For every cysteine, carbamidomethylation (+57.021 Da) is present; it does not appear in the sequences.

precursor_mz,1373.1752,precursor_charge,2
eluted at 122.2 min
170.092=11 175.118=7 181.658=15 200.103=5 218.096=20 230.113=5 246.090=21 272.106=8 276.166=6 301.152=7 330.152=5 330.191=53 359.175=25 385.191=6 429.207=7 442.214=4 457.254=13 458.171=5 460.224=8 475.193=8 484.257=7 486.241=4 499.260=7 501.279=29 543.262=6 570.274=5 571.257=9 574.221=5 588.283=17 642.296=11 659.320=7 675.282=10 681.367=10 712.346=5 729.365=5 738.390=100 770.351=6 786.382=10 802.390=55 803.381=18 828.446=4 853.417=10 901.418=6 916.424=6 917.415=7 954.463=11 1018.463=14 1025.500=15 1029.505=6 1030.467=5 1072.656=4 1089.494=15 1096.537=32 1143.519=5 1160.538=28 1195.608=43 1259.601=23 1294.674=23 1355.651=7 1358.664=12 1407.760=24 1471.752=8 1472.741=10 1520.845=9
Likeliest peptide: NMITGAAQMDGAILVVAATDGPM[Oxidation]PQTR
Certainty: 0.99
Modifications: oxidation on M23 | Elemental formula: C114H193N33O39S3 | Precursor mass error: +2.3 ppm | Explained intensity: 73% | Cleavages seen: 17 of 26 | Protein: Elongation factor Tu (tuf, P9WNN1) | Position in protein: 93-119 | Organism: Mycobacterium tuberculosis | Precursor neutral mass: 2744.336 Da
Peak identities:
170.092=11(?) 175.118=7(y1) 181.658=15(?) 200.103=5(int(GAA)) 218.096=20(a2) 230.113=5(int(TGA)) 246.090=21(b2) 272.106=8(?) 276.166=6(y2) 301.152=7(int(TGAA)) 330.152=5(?) 330.191=53(?) 359.175=25(b3) 385.191=6(?) 429.207=7(?) 442.214=4(b4-H2O) 457.254=13(?) 458.171=5(?) 460.224=8(b4) 475.193=8(?) 484.257=7(y4-NH3) 486.241=4(?) 499.260=7(?) 501.279=29(y4) 543.262=6(?) 570.274=5(b6-H2O) 571.257=9(b6-NH3) 574.221=5(?) 588.283=17(b6) 642.296=11(b7-NH3) 659.320=7(b7) 675.282=10(?) 681.367=10(y6-CH4SO) 712.346=5(?) 729.365=5(?) 738.390=100(y7-CH4SO) 770.351=6(b8-NH3) 786.382=10(?) 802.390=55(y7) 803.381=18(?) 828.446=4(y16(2+)) 853.417=10(y8-CH4SO) 901.418=6(?) 916.424=6(?) 917.415=7(y8) 954.463=11(y9-CH4SO) 1018.463=14(y9) 1025.500=15(y10-CH4SO) 1029.505=6(?) 1030.467=5(?) 1072.656=4(?) 1089.494=15(y10) 1096.537=32(y11-CH4SO) 1143.519=5(y11-NH3) 1160.538=28(y11) 1195.608=43(y12-CH4SO) 1259.601=23(y12) 1294.674=23(y13-CH4SO) 1355.651=7(?) 1358.664=12(y13) 1407.760=24(y14-CH4SO) 1471.752=8(y14) 1472.741=10(?) 1520.845=9(y15-CH4SO)

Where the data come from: Biological source: Mycobacterium tuberculosis H37Rv. Digestion: trypsin. What were the spectra measured on? Orbitrap Eclipse.